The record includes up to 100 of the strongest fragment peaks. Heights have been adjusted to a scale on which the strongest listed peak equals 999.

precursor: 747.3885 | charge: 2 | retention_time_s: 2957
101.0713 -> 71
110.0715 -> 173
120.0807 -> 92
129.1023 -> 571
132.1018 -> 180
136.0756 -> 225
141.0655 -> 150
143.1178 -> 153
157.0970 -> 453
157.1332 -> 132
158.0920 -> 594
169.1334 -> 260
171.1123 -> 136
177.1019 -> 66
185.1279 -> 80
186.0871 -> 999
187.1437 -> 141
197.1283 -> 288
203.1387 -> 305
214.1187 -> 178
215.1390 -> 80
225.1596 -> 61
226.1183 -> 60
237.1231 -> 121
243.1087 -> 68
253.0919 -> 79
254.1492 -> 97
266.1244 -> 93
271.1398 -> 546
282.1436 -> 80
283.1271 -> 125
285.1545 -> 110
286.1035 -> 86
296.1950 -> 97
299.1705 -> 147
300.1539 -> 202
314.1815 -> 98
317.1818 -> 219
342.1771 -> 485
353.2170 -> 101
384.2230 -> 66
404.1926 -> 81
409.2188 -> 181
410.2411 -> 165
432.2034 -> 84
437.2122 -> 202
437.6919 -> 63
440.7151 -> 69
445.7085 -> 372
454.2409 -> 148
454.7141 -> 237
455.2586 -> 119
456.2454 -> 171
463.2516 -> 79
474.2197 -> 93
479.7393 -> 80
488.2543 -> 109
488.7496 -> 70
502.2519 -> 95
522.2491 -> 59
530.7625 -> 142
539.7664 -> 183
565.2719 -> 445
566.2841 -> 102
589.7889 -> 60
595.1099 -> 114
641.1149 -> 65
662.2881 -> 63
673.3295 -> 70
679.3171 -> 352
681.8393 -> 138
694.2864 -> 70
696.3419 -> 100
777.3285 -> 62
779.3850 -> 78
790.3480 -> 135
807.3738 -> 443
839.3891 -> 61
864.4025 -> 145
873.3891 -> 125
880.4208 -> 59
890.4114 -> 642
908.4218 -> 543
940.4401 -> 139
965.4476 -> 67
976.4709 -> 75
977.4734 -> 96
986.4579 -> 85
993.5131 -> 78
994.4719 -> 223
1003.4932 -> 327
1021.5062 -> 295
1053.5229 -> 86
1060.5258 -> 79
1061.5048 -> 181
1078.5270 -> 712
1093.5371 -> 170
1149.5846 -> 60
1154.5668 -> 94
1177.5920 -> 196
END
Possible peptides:
* LADHQNQTIGVNAL (confidence 99%)
Precursor error: -0.6 ppm | Share of listed intensity explained: 72% | Bond coverage: 12 of 13 | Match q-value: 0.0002 | Protein match: Aluminum tubes, isoform G (alt, Q960Y8) | Position in protein: 293-306 | Organism: Drosophila melanogaster | Measured neutral mass: 1492.762 Da
Matched peaks: 132.1018 -> y1; 203.1387 -> y2; 317.1818 -> y3; 185.1279 -> b2; 300.1539 -> b3; 437.2122 -> b4; 565.2719 -> b5; 679.3171 -> b6; 807.3738 -> b7; 404.1926 -> b7^2; 908.4218 -> b8; 454.7141 -> b8^2; 1021.5062 -> b9; 1078.5270 -> b10; 539.7664 -> b10^2; 1177.5920 -> b11; 681.8393 -> b13^2; 299.1705 -> y3-H2O; 456.2454 -> y5-NH3; 282.1436 -> b3-H2O; 662.2881 -> b6-NH3; 790.3480 -> b7-NH3; 890.4114 -> b8-H2O; 445.7085 -> b8-H2O^2; 1003.4932 -> b9-H2O; 502.2519 -> b9-H2O^2; 1061.5048 -> b10-NH3; 530.7625 -> b10-H2O^2; 673.3295 -> b13-NH3^2; 157.1332 -> a2; 409.2188 -> a4; 880.4208 -> a8; 993.5131 -> a9; 129.1023 -> GV-CO internal; 143.1178 -> IG-CO internal; 157.0970 -> GV internal; 158.0920 -> NA-CO internal; 171.1123 -> IG internal; 186.0871 -> NA internal; 187.1437 -> TI-CO internal; 197.1283 -> TI-H2O internal; 214.1187 -> VN internal; 215.1390 -> TI internal; 243.1087 -> QN internal; 253.0919 -> DH internal; 266.1244 -> HQ internal; 271.1398 -> GVN internal; 285.1545 -> VNA internal; 342.1771 -> GVNA internal; 384.2230 -> IGVN internal; 101.0713 -> imm. Q; 110.0715 -> imm. H

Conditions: The sample is from Drosophila melanogaster. Digestion was done with trypsin. Instrument used: Q Exactive. Fragmentation used: HCD.